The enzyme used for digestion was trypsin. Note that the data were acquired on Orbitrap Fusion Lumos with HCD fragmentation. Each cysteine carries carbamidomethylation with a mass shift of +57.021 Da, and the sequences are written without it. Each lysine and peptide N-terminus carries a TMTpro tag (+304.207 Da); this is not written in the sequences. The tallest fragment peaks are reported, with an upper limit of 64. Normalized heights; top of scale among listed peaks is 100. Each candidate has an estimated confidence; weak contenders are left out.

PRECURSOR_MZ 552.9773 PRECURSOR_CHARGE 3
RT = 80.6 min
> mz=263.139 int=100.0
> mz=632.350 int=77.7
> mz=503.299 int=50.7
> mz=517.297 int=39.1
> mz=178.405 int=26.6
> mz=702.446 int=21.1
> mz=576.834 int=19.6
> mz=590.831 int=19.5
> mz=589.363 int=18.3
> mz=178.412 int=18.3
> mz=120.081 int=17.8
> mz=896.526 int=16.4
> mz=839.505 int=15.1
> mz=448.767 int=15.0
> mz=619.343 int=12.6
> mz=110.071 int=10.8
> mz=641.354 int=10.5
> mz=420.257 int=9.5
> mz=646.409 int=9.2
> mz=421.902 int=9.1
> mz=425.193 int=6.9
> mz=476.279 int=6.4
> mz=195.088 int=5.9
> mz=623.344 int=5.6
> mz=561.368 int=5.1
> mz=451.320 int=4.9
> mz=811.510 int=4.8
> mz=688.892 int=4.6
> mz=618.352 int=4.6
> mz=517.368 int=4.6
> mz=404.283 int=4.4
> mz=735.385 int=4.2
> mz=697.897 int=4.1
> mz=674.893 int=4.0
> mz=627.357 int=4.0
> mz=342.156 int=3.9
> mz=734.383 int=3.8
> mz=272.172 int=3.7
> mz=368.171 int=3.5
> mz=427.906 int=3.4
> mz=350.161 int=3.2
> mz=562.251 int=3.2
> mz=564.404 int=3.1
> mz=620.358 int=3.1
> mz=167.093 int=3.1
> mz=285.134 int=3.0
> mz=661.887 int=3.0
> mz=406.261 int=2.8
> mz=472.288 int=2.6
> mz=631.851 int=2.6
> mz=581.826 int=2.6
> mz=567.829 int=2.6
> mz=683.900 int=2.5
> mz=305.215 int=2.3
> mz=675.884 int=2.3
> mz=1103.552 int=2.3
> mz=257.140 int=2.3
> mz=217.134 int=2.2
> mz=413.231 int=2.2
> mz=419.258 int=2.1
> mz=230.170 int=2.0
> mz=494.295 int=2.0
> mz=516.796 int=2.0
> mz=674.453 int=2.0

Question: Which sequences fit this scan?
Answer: NGLLHGHFTLPF 99%

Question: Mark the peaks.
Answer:
110.071,Imm-H
120.081,Imm-F
167.093,int. HG-CO
195.088,int. HG
257.140,int. HF-CO
263.139,y2
285.134,int. HF
305.215,cleaved tag
342.156,int. GHF
419.258,b1
420.257,b5++
448.767,b6++
476.279,b2
517.297,b7++
561.368,a3
581.826,b8-H2O++
589.363,b3
590.831,b8++
632.350,b9-H2O++
641.354,b9++
674.453,a4
688.892,b10-H2O++
697.897,b10++
702.446,b4
811.510,a5
839.505,b5
896.526,b6

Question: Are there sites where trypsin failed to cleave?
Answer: No site was missed.